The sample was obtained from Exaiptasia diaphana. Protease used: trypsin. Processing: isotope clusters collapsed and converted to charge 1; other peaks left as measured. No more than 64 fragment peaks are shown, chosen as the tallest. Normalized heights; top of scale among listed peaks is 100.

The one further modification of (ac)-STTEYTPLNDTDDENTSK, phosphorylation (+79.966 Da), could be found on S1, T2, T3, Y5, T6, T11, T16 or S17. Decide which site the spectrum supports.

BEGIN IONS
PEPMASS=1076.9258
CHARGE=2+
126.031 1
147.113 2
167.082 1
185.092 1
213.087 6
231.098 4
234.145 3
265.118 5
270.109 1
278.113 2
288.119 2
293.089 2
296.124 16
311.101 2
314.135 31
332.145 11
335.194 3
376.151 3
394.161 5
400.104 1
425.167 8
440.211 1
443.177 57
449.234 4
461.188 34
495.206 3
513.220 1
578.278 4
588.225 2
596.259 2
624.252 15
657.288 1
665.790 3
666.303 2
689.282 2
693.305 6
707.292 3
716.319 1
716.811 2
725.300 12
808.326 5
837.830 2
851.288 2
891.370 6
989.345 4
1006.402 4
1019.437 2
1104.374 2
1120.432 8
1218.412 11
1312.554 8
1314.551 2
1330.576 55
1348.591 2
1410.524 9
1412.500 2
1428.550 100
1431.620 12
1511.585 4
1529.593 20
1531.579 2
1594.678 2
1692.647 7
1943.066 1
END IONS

(ac)-STTEYTPLNDT(ph)DDENTSK, with T11 as the site. ion(s): b6 at 725.300, y10 at 1218.412 and y12 at 1428.550 | fits: T11 | does not fit: T6. y5 at 578.278, y6 at 693.305 and y7 at 808.326 can be matched with the modification on T11, but not with it on T16. On the basis of b5 at 624.252, y12 at 1428.550 and y13 at 1529.593, the site that fits is T11, not Y5.

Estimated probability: 99%
Peak identities:
mz,ion
147.113,y1
213.087,b2-H2O
231.098,b2
234.145,y2
265.118,int(YT)
314.135,b3-H2O
332.145,b3
335.194,y3
376.151,int(TEY-H2O)
394.161,int(TEY)
440.211,int(PLND)
443.177,b4-H2O
449.234,y4
461.188,b4
495.206,int(TTEY)
578.278,y5
596.259,a5
624.252,b5
665.790,y12-H3PO4++
693.305,y6
707.292,b6-H2O
716.319,y13-H3PO4++
725.300,b6
808.326,y7
837.830,y14-H2O++
891.370,y8-H3PO4
989.345,y8
1006.402,y9-H3PO4
1104.374,y9
1120.432,y10-H3PO4
1218.412,y10
1330.576,y12-H3PO4
1428.550,y12
1431.620,y13-H3PO4
1511.585,y13-H2O
1529.593,y13
1594.678,y14-H3PO4